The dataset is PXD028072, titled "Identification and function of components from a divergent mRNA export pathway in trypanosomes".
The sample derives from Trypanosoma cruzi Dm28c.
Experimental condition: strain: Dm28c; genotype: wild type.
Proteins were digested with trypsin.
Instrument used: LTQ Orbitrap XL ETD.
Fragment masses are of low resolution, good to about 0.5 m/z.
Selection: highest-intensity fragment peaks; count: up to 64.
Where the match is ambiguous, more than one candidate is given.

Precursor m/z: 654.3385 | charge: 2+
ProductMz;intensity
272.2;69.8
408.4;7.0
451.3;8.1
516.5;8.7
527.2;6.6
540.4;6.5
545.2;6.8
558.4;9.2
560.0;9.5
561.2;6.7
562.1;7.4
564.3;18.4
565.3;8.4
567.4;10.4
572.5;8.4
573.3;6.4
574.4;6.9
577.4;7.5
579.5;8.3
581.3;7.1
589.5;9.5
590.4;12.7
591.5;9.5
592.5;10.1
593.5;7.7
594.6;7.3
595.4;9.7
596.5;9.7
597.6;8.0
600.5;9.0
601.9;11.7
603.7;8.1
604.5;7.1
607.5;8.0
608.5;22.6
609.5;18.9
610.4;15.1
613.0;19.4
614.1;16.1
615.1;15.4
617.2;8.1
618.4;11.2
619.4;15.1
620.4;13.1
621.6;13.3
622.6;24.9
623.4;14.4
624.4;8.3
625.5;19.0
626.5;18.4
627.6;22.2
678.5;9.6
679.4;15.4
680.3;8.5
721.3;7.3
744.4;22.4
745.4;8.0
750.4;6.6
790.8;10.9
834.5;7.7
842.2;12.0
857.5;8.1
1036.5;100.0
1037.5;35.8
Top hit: LAEHLSVNGDPR
Probability: 0.99
Other contenders: none close
PTMs: none; Elemental formula: C55H90N18O19; Explained intensity: 32%; Backbone bonds with an ion: 4 of 11; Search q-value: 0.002; Protein match: Uncharacterized protein (TCDM_04545, V5B0R0); Location: 281-292; Measured neutral mass: 1306.662 Da; Residues the ladder does not order: L1-H4, S6-V7, N8-D10, P11-R12
Assignments: y2 at 272.2; y7 at 744.4; y8 at 857.5; b4 at 451.3; b5 at 564.3; b7 at 750.4; b10 at 1036.5; b5 13C at 565.3; y7 13C at 745.4; b10 13C at 1037.5